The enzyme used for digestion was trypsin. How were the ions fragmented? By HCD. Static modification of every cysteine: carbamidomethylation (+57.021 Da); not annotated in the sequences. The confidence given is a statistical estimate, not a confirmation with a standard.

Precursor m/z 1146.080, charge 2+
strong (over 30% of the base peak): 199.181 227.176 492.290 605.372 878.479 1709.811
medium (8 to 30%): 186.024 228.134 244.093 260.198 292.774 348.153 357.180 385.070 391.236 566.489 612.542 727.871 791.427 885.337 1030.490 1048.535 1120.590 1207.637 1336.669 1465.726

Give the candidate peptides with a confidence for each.
IILNENEEESELSWLTMLK
Est. probability: 99%
Alternatives: none

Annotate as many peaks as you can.
260.198 = y2; 391.236 = y3; 492.290 = y4; 605.372 = y5; 878.479 = y7; 1120.590 = y9; 1207.637 = y10; 1336.669 = y11; 1465.726 = y12; 227.176 = b2; 199.181 = a2; 228.134 = internal-LN; 244.093 = internal-NE; 357.180 = internal-LNE

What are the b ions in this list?
b2.

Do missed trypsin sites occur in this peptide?
No missed sites.